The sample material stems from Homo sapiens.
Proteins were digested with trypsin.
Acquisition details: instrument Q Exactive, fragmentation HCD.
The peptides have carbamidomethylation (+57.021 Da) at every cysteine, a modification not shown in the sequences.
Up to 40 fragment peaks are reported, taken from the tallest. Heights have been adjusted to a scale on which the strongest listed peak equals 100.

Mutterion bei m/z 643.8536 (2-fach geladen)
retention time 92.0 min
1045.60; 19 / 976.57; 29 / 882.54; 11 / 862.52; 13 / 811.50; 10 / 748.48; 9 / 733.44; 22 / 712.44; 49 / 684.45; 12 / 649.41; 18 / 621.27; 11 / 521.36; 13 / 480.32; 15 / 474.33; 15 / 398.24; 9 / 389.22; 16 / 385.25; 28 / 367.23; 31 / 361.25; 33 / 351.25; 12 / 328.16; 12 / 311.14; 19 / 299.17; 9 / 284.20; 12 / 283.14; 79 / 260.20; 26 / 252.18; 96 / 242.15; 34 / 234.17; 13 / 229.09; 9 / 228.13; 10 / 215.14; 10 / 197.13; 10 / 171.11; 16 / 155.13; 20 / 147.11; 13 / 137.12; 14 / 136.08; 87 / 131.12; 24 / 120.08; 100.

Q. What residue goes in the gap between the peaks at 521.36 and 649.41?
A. The distance between the peaks is 128.05, which fits the residue mass of glutamine (Q), 128.06.

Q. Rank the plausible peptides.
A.
  FYNNVQGLVPK(+8.01) (prob. 0.99)

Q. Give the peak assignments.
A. 120.08 is Imm-F; 252.18 is y2; 136.08 is Imm-Y; 283.14 is a2; 367.23 is GLVP internal; 976.57 is y9; 155.13 is y1; 311.14 is b2; 649.41 is y6; 171.11 is GL internal; 137.12 is y1-H2O; 234.17 is y2-H2O; 521.36 is y5; 862.52 is y8; 328.16 is NNV internal; 351.25 is y3; 621.27 is b5-NH3; 197.13 is VP internal; 228.13 is VQ internal; 229.09 is NN internal; 748.48 is y7; 398.24 is VQGL internal; 299.17 is QGL internal